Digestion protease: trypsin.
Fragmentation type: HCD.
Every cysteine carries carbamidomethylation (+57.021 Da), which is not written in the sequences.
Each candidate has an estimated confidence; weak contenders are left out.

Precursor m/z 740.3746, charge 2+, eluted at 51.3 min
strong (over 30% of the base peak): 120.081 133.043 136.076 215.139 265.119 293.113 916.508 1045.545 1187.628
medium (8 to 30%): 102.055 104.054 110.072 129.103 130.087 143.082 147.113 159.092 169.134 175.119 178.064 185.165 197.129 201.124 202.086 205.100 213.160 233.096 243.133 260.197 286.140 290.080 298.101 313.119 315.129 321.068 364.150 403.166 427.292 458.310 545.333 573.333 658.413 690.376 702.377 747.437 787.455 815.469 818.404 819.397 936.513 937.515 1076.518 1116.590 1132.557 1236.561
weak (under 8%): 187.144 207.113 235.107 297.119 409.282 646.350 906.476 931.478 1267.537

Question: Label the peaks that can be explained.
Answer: imm Y = 136.076, y8 = 916.508, b2 = 293.113, a2 = 265.119, y9 = 1045.545, y11 = 1187.628, b3 = 364.150, y1 = 175.119, y10 = 1116.590, y6 = 702.377, y4 = 458.310, imm E = 102.055, y7 = 815.469, y5 = 573.333, internal DVA = 286.140

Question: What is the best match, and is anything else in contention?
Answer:
1) YEAAETLEDVALR (confident)

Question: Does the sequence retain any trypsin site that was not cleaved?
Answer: Count: 0.

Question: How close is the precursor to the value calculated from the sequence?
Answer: Compared with the calculated m/z (740.3699), the error amounts to +6.3 ppm.

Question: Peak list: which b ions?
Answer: b2 and b3.

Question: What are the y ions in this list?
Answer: y1, y4, y5, y6, y7, y8, y9, y10 and y11.